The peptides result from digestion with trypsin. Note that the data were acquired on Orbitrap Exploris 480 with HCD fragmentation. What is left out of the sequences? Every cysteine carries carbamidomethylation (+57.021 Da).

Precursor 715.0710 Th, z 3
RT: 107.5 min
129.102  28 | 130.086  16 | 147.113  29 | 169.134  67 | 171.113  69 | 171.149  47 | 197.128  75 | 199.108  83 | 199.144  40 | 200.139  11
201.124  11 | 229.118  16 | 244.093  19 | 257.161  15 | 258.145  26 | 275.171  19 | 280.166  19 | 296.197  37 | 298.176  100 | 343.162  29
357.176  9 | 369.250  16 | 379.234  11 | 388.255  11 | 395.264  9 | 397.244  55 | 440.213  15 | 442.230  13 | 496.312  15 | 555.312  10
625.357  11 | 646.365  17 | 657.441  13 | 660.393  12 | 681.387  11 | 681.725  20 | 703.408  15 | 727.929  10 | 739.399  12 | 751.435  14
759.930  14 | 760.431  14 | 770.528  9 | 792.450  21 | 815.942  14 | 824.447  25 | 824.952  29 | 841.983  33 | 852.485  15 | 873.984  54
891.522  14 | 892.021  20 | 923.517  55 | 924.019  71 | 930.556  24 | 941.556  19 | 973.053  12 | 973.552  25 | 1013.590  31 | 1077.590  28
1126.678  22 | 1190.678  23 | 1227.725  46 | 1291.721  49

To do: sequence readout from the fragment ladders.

Precursor record: m/z 715.0710 | charge 3+ | neutral mass 2142.191 Da.

Here is the y series, read from the C-terminus and starting from water plus a proton (19.018):
y1 147.113: +128.095 = K
y2 275.171: +128.058 = Q
y3 388.255: +113.084 = L/I
y5 657.441: +269.186 = a gap that could be L/I + R
y6 770.528: +113.087 = L/I
y7 930.556: +160.028 = C(+57.02)
y8 1077.590: +147.034 = M(+15.99)
y9 1190.678: +113.088 = L/I
y10 1291.721: +101.043 = T
Last y ion to whole peptide (MH+): 851.48 = residues left unassigned

Take a proton (1.007) as the start and read the b series from the N-terminus:
b2 199.108: +198.101 = a gap that could be P + T
b3 298.176: +99.068 = V
b4 397.244: +99.068 = V
b5 496.312: +99.068 = V
b6 625.357: +129.045 = E
b7 739.399: +114.042 = N
b8 852.485: +113.086 = L/I

Sequence with mass gaps: [198.101 Da]VVVENLTLM[Oxidation]CL[269.186 Da]LQK. Read L as L or I.

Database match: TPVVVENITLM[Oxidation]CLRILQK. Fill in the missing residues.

Gap 198.101 -> TP (198.100)
Gap 269.186 -> RI (269.185)
Its calculated mass is 2142.190 Da, and the precursor gives 2142.191.

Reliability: confident
Ions assigned:
- y1, 147.113
- y2, 275.171
- y3, 388.255
- y5, 657.441
- y6, 770.528
- y7, 930.556
- y8, 1077.590
- y9, 1190.678
- y10, 1291.721
- y10^2+, 646.365
- y12^2+, 759.930
- y13^2+, 824.447
- y14^2+, 873.984
- y15^2+, 923.517
- y16^2+, 973.053
- y17^3+, 681.387
- b2, 199.108
- b3, 298.176
- b4, 397.244
- b5, 496.312
- b6, 625.357
- b7, 739.399
- b8, 852.485
- y1-H2O, 129.102
- y1-NH3, 130.086
- y2-H2O, 257.161
- y2-NH3, 258.145
- y8-CH4SO, 1013.590
- y9-CH4SO, 1126.678
- y10-CH4SO, 1227.725
- y12-CH4SO^2+, 727.929
- y13-CH4SO^2+, 792.450
- y13-NH3^2+, 815.942
- y14-CH4SO^2+, 841.983
- y15-CH4SO^2+, 891.522
- b3-H2O, 280.166
- b4-H2O, 379.234
- a2, 171.113
- a4, 369.250
- int PV-CO, 169.134
- int VV-CO, 171.149
- int PV, 197.128
- int VV, 199.144
- int VE-CO, 201.124
- int VE, 229.118
- int EN, 244.093
- int PVV, 296.197
- int VEN, 343.162
- int ENI, 357.176
- int PVVV, 395.264
- int VVEN, 442.230
- y17^3+ 13C, 681.725
- y12^2+ 13C, 760.431
- y13^2+ 13C, 824.952
- y15-CH4SO^2+ 13C, 892.021
- y15^2+ 13C, 924.019
- y16^2+ 13C, 973.552